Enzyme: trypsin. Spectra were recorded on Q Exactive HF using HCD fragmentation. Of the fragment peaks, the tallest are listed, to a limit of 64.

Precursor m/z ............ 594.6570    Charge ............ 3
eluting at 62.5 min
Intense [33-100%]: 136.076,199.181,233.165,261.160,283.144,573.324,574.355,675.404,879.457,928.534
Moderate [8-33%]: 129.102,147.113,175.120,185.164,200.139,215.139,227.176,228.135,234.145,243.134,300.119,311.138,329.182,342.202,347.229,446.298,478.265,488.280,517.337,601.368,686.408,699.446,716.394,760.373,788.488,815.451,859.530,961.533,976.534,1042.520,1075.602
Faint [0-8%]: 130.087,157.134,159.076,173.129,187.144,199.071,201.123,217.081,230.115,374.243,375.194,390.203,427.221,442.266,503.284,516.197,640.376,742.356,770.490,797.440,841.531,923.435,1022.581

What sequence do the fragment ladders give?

Precursor at m/z 594.6570 and 3+, hence neutral mass 1780.949 Da.

The y series goes from the C-terminus, and its starting value is water plus a proton (19.018):
y1 147.113: +128.095 = K
y2 234.145: +87.032 = S
y3 347.229: +113.084 = L/I
y4 446.298: +99.069 = V
y5 517.337: +71.039 = A
y6 574.355: +57.018 = G
y7 675.404: +101.049 = T
y8 788.488: +113.084 = L/I
y9 859.530: +71.042 = A
y10 1022.581: +163.051 = Y
Step from the final y ion to the whole peptide (MH+): 759.38 = residues left unassigned

b series read N-terminus first; origin at a proton (1.007):
b2 227.176: +226.169 = possibly L/I + L/I
b3 342.202: +115.026 = D
b(n) 760.373: +418.171 = residues left unassigned
b(n) 923.435: +163.062 = Y

What the steps support is {226.169}D{418.171}YALTGAVLSK; they leave the rest open. L is written for L/I.

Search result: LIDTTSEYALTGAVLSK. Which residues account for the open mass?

- LI: calculated 226.168, observed 226.169
- TTSE: calculated 418.170, observed 418.171
Total: 1780.946 Da calculated, 1780.949 Da from the precursor.

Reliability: 99%
Peak assignments:
136.076  immonium Y
675.404  y7
574.355  y6
199.181  a2
788.488  y8
347.229  y3
234.145  y2
228.135  internal GAV
129.102  y1-H2O
859.530  y9
227.176  b2
147.113  y1
215.139  y4-NH3(2+)
760.373  b7
446.298  y4
329.182  internal TGAV
342.202  b3
517.337  y5
130.087  y1-NH3
230.115  internal TGA
742.356  b7-H2O
503.284  y10-NH3(2+)
1022.581  y10
923.435  b8
Likely co-fragmented peptide: IFLELPTVEK, 2+, precursor 594.85. Ions: b2 261.160, b3 374.243, y5 573.324, y6 686.408, y7 815.451, y8 928.534, y9 1075.602